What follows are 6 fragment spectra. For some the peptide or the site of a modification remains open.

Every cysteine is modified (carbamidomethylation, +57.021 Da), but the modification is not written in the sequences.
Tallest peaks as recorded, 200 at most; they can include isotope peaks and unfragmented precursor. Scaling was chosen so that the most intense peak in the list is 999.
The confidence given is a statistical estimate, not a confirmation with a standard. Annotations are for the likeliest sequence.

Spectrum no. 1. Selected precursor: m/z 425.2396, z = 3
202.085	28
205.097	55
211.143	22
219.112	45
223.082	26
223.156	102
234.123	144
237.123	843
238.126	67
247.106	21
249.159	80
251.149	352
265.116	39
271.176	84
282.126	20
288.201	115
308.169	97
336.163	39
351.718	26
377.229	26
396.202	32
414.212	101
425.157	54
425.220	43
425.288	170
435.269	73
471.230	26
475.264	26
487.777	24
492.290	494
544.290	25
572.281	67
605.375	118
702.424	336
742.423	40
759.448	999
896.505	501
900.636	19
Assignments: nothing assigned
Potential peptides: no reliable match
Neutral mass: 1272.697 Da

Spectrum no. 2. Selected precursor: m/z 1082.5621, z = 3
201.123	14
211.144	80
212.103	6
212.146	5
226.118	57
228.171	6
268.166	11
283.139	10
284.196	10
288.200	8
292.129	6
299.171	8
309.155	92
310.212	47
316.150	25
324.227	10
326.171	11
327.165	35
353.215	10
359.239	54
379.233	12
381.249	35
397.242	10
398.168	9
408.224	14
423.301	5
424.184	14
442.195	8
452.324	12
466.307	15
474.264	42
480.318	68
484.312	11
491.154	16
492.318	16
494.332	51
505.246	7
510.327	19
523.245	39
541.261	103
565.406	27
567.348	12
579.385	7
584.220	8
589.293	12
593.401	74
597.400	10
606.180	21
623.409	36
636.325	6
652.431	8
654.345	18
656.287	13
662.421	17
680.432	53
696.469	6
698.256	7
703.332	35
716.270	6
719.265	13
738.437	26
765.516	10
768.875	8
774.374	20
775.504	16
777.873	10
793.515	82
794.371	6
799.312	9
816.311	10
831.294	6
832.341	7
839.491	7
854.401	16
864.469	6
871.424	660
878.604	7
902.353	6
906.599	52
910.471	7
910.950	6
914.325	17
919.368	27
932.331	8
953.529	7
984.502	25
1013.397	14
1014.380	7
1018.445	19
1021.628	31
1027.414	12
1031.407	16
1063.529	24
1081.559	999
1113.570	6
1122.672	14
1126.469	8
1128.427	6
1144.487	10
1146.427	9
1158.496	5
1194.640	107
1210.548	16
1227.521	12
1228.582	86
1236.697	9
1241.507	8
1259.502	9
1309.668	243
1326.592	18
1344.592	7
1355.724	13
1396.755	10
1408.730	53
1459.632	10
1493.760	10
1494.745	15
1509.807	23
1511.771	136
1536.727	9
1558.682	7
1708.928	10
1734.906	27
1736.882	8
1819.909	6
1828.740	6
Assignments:
288.200	y2
359.239	y3
474.264	y4
589.293	y5
703.332	y6
774.374	y7
871.424	y8
984.502	y9
1194.640	y11
1309.668	y12
1408.730	y13
1734.906	y16
284.196	b3
381.249	b4
494.332	b5
593.401	b6
680.432	b7
793.515	b8
906.599	b9
1021.628	b10
1122.672	b11
1396.755	b13
1511.771	b14
1736.882	b16
854.401	y8-NH3
662.421	b7-H2O
775.504	b8-H2O
1493.760	b14-H2O
1494.745	b14-NH3
1819.909	b17-H2O
565.406	a6
765.516	a8
878.604	a9
201.123	SL internal
211.144	IP internal
226.118	PQ internal
268.166	GIP internal
283.139	PAN internal
309.155	PQT-H2O internal
310.212	PIV internal
316.150	TVD internal
324.227	IPI internal
326.171	DLP internal
327.165	PQT internal
379.233	PIPA internal
397.242	PIVS internal
398.168	PAND internal
491.154	DTNC internal
510.327	PIVSL internal
541.261	PQTVD internal
623.409	PIVSLL internal
654.345	PQTVDL internal
212.146	IP internal M+1
Potential peptides:
1) LGIPIVSLLDTNCDPQTVDLPIPANDDAIR (confident)
Molecular formula: C141H233N37O48S
Monoisotopic mass: 3244.6649 Da
Share of listed intensity explained: 57%
Neutral mass: 3244.664 Da

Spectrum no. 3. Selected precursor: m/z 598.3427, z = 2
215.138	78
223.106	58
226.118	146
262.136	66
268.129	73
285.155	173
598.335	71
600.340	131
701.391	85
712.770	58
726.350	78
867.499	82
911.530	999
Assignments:
600.340	y5
701.391	y6
911.530	y8
285.155	b3
268.129	b3-NH3
215.138	IT internal
Potential peptides:
1) NAVPITPTLNR (likely)
Neutral mass: 1194.671 Da

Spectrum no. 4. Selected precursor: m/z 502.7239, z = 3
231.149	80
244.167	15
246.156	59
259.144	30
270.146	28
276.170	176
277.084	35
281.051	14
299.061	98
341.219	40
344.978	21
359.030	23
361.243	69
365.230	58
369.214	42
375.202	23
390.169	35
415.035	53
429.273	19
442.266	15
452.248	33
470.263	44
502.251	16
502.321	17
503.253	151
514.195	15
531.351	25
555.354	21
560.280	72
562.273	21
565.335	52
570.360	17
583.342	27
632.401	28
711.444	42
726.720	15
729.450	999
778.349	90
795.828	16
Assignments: nothing assigned
Potential peptides: unknown
Neutral mass: 1505.150 Da

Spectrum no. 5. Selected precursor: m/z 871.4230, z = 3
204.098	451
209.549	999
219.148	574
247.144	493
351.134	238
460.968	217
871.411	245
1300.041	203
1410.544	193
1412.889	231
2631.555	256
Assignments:
204.098	y2
351.134	y3
247.144	b2
219.148	a2
Potential peptides:
1) FVLGEGIEKKEEDFAAEVAAQM[+15.9949]GQ (possible)
Neutral mass: 2611.247 Da

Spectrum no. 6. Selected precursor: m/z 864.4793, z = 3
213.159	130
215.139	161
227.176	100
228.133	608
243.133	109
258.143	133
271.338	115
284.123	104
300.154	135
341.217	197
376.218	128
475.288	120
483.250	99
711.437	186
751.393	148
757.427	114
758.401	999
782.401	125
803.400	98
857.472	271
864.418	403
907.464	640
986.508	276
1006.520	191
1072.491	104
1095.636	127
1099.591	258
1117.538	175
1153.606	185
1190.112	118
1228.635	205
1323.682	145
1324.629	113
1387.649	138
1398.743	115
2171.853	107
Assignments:
376.218	y3
475.288	y4
758.401	y7
857.472	y8
986.508	y9
1099.591	y10
1228.635	y11
1398.743	y13
213.159	b2
341.217	b3
711.437	b6
258.143	y2-NH3
215.139	LE-CO internal
228.133	QV internal
243.133	LE internal
284.123	PAD internal
300.154	GLE internal
Potential peptides:
1) VIQEKLPASQVGLEIEVPADVTQK (probable)
Molecular formula: C115H195N29O38
Monoisotopic mass: 2590.4218 Da
Share of listed intensity explained: 56%
Neutral mass: 2590.416 Da

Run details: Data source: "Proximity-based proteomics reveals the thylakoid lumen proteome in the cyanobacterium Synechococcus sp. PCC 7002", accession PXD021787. The study covers Synechococcus sp. and Picosynechococcus sp. PCC 7002. Peptides were generated by digestion with trypsin. Which instrument? Q Exactive HF-X. Peaks come from MaxQuant's processed lists, in which most multiply charged fragments are given as 1+.